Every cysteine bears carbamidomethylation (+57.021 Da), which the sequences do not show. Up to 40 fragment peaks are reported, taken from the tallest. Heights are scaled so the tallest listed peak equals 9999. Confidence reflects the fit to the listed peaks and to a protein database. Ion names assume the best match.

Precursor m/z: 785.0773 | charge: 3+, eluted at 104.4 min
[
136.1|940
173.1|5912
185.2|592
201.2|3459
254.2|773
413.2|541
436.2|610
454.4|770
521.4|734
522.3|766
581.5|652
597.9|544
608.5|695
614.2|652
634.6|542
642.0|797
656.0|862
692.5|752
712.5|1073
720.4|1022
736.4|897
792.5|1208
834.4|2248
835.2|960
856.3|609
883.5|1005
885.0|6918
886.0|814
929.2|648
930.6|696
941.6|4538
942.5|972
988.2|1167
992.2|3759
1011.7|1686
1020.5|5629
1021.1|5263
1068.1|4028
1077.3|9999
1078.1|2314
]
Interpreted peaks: y4 at 521.4, y6 +RD at 792.5, y11²⁺ at 720.4, y13²⁺ +VE at 834.4, y14²⁺ +T at 885.0, y15²⁺ +L at 941.6, y16²⁺ +T at 992.2, y17²⁺ +G at 1020.5, y18²⁺ +L at 1077.3, b2 +SI at 201.2, y17-H2O²⁺ at 1011.7, y18-H2O²⁺ at 1068.1, a2 at 173.1, imm. Y at 136.1
Candidate peptides:
1. SILGTLTVEQIYQDRDQFAR | 0.99
Formula: C103H165N29O34 | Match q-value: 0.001 | Neutral mass: 2352.210 Da | Order taken from the database: S1-I2, V8-E9, Q10-D14, R15-D16, Q17-R20

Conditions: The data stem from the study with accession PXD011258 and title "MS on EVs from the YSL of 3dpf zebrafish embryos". This sample is of Danio rerio origin. Embryos dissociated with collagenase I; exosomes isolated from supernatant by ultracentrifugation; GFP-trap enrichment; nanoLC C18 100 min gradient on Orbitrap Fusion, HCD with ion trap MS2. Sample details: material: extracellular vesicles. The peptides result from digestion with trypsin. How were the spectra acquired? On LTQ Orbitrap, using HCD. Fragment tolerance: 0.5 m/z.